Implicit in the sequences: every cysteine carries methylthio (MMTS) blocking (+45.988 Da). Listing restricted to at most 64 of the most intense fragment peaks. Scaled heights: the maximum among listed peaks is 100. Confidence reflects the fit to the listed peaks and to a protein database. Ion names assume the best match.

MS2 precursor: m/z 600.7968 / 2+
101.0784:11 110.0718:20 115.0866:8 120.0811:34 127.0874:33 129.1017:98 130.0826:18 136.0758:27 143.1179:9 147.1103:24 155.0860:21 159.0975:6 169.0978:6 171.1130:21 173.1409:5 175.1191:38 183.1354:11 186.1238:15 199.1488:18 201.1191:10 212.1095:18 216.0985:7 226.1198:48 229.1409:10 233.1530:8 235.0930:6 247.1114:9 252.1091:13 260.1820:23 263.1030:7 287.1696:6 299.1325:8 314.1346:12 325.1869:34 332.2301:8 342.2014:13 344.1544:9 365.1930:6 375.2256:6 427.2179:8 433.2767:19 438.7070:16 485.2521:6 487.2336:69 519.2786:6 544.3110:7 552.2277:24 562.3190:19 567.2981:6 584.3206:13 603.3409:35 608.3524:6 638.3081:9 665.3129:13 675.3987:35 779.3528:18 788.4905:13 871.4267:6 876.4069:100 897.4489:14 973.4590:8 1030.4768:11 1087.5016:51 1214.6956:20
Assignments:
y1 175.1191
y4 552.2277
y5 665.3129
y6 779.3528
y7 876.4069
y7 2+ 438.7070
y8 973.4590
y8 2+ 487.2336
y9 1030.4768
y10 1087.5016
b2 171.1130
b4 325.1869
a2 143.1179
Likeliest peptide: IGGPPNICLDR
Confidence: 99%
Modifications: only the fixed ones
Monoisotopic mass: 1199.5791 Da
Mass error: -0.0 ppm
Explained intensity: 34%
Bond coverage: 8 of 10
Protein: Signal transducer and activator of transcription 3 (STAT3, Q6DV79)
Position in protein: 252-262
Protein's organism: Gallus gallus
Peptide ends: one end was not made by the enzyme
Residues whose order the peaks leave open: C8-D10

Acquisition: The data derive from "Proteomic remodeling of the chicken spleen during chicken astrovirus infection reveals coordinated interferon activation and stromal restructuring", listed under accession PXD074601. Species: Gallus gallus. Conditions of this sample: strain: specific-pathogen-free White Leghorn; material: spleen; time: 4 days post-infection. Protease: trypsin. The mass spectrometer was Q Exactive.